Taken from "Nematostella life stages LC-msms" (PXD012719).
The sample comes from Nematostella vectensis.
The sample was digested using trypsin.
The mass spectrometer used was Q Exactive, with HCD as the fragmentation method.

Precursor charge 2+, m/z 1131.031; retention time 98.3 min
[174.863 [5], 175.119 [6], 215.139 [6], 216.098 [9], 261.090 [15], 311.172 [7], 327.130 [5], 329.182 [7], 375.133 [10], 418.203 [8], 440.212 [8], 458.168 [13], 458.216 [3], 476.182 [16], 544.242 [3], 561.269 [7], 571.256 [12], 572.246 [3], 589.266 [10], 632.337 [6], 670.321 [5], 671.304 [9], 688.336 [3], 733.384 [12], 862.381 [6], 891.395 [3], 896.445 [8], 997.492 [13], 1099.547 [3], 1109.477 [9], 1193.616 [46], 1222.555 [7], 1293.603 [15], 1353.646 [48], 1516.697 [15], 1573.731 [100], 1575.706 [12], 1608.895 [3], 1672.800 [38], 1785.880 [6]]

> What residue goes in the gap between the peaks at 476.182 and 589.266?
The observed gap, 113.084, agrees with the residue mass of leucine or isoleucine (L/I), 113.084.

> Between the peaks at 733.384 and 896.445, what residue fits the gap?
The two peaks differ by 163.061; this matches tyrosine (Y), residue mass 163.063.

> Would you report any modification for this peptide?
Yes, the peptide carries carbamidomethylation on C9.

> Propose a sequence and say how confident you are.
MENTLVGYC(+57.02)PVTYTTLNER (prob. 0.99)

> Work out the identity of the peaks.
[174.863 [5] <?>, 175.119 [6] <y_1>, 215.139 [6] <internal-TL>, 216.098 [9] <internal-NT>, 261.090 [15] <b_2>, 311.172 [7] <internal-NTL-18>, 327.130 [5] <?>, 329.182 [7] <internal-NTL>, 375.133 [10] <b_3>, 418.203 [8] <y_3>, 440.212 [8] <?>, 458.168 [13] <b_4-18>, 458.216 [3] <?>, 476.182 [16] <b_4>, 544.242 [3] <?>, 561.269 [7] <a_5>, 571.256 [12] <b_5-18>, 572.246 [3] <?>, 589.266 [10] <b_5>, 632.337 [6] <y_5>, 670.321 [5] <b_6-18>, 671.304 [9] <b_6-17>, 688.336 [3] <b_6>, 733.384 [12] <y_6>, 862.381 [6] <?>, 891.395 [3] <b_8-17>, 896.445 [8] <y_7>, 997.492 [13] <y_8>, 1099.547 [3] <?>, 1109.477 [9] <?>, 1193.616 [46] <y_10>, 1222.555 [7] <?>, 1293.603 [15] <?>, 1353.646 [48] <y_11>, 1516.697 [15] <y_12>, 1573.731 [100] <y_13>, 1575.706 [12] <?>, 1608.895 [3] <?>, 1672.800 [38] <y_14>, 1785.880 [6] <y_15>]

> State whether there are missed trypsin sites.
The peptide contains none.

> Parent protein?
Vitellogenin (NEMVEDRAFT_v1g205229, A7S177), residues 227 to 245.